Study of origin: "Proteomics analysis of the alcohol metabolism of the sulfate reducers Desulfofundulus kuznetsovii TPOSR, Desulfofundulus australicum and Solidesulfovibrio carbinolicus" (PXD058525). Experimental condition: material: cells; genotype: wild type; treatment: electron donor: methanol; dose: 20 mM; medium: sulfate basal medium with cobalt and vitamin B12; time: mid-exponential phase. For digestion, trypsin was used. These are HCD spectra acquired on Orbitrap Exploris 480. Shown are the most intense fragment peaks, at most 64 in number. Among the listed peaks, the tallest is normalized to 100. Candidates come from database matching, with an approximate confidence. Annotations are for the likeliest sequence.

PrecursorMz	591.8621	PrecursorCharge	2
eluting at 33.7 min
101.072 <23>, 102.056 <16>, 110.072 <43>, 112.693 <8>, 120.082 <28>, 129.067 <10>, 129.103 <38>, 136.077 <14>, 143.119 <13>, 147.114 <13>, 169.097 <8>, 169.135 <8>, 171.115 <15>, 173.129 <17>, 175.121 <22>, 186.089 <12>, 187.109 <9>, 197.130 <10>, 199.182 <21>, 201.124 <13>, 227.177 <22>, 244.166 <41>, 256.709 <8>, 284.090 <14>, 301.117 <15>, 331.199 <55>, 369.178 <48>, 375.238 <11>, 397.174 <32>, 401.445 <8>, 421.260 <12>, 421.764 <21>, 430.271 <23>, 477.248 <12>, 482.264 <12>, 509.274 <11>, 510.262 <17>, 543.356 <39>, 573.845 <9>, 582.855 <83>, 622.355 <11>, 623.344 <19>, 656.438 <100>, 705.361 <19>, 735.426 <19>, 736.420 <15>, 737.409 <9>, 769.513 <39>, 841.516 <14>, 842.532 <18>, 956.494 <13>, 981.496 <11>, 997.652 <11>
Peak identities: 147.114 = y1 +K, 244.166 = y2 +P, 331.199 = y3 +S, 430.271 = y4 +V, 543.356 = y5 +L, 656.438 = y6 +L, 769.513 = y7 +I, 997.652 = y9 +DL, 186.089 = b2 +QG, 301.117 = b3 +D, 129.103 = y1-H2O, 284.090 = b3-NH3, 397.174 = b4-NH3, 509.274 = b5-H2O, 510.262 = b5-NH3, 622.355 = b6-H2O, 623.344 = b6-NH3, 736.420 = b7-NH3, 101.072 = a1, 582.855 = precursor-H2O^2, 187.109 = VS internal, 199.182 = LI-CO internal, 227.177 = LI internal
Candidate peptides: {"QGDLILLVSPK": "confident, 99%"}
Modifications: none; Formula: C54H95N13O16; Bonds covered: 9 of 10; From protein: tRNA (adenine(58)-N(1))-methyltransferase TrmI (C3Y92_07690, A0A4P6HKH0); Residues: 3-13; Neutral mass: 1181.710 Da; Order taken from the database: Q1-G2